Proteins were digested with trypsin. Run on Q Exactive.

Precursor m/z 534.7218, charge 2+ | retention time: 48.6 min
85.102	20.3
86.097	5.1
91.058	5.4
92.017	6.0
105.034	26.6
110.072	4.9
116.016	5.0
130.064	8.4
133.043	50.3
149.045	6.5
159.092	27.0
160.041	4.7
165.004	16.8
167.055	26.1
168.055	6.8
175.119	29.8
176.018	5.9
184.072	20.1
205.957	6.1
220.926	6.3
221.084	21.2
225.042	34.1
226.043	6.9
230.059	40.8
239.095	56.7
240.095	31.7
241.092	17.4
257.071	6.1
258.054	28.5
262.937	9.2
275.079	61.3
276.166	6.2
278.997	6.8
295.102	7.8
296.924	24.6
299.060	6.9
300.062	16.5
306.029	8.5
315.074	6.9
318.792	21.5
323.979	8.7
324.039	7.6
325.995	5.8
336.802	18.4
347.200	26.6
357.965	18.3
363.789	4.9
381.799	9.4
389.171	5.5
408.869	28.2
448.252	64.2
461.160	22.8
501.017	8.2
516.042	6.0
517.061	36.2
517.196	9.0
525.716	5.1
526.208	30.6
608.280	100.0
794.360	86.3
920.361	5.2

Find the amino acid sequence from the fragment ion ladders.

Converting the precursor at m/z 534.7218 (2+) to neutral mass gives 1067.429 Da.

Take water plus a proton (19.018) as the start and read the y series from the C-terminus:
y1 175.119: +156.101 = R
y2 276.166: +101.047 = T
y3 347.200: +71.034 = A
y4 448.252: +101.052 = T
y5 608.280: +160.028 = C(+57.02)
y6 794.360: +186.080 = W
Delta (MH+ - last y): 274.08 = a gap consistent with C(+57.02) + N

With a proton (1.007) as the starting point, the b ladder from the N-terminus reads:
b2 275.079: +274.072 = a gap consistent with C(+57.02) + N
b3 461.160: +186.081 = W

That gives [274.072]WC[+57.0215]TATR; these steps do not settle the rest.

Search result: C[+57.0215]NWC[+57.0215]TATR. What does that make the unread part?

C[+57.0215]N accounts for the 274.072 gap (calc. 274.074).
The peptide's calculated mass is 1067.428 Da.

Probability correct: 99%
Peaks accounted for: y1 = 175.12 | y2 = 276.17 | y3 = 347.20 | y4 = 448.25 | y5 = 608.28 | y6 = 794.36 | b2 = 275.08 | b3 = 461.16 | y6-NH3++ = 389.17 | b2-H2O = 257.07 | b2-NH3 = 258.05 | a1 = 133.04 | precursor-H2O++ = 525.72 | precursor-NH3++ = 526.21 | immonium W = 159.09